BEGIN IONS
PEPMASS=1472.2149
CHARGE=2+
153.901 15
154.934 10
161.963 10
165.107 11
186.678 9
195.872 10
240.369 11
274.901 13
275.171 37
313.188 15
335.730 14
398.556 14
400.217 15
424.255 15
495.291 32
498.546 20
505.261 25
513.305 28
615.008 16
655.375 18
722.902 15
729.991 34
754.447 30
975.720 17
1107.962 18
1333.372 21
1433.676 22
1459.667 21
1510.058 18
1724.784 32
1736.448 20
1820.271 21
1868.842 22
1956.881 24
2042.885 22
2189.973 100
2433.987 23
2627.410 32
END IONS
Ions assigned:
y_3 +AGK 275.171
y_5 +TE 505.261
y_14 1433.676
y_16 +YQ 1724.784
y_18 +SG 1868.842
y_20 +SS 2042.885
y_21 +F 2189.973
b_3 +ALQ 313.188
b_4 +S 400.217
b_5 +L 513.305
b_7 +AA 655.375
b_8 +V 754.447
b_5-H2O 495.291
Candidate peptides:
* ALQSLAAVFSSSGYQGETDLNDAITEAGK - strong, 90%
Modifications: none
Chemical formula: C126H199N33O48
Theoretical neutral mass: 2942.4145 Da
Intensity explained: 48%
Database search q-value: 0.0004
Source protein: Sorting nexin-9 (Snx9, Q91VH2)
Residues: 441-469
Stretches of unproven order: A1-Q3, S12-G13, Y14-Q15, G16-I24, T25-E26, A27-K29

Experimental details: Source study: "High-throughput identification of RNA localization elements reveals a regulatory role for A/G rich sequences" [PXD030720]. Sample organism: Mus musculus. The sample: material: RNA pull-down eluate from differentiated neuronal cell lysate; extract: desthiobiotinylated RNA affinity purification. Protease used: trypsin. For these measurements the instrument was Q Exactive HF. These are deconvoluted peaks, so an ion of higher charge, the precursor included, can appear at its 1+ m/z.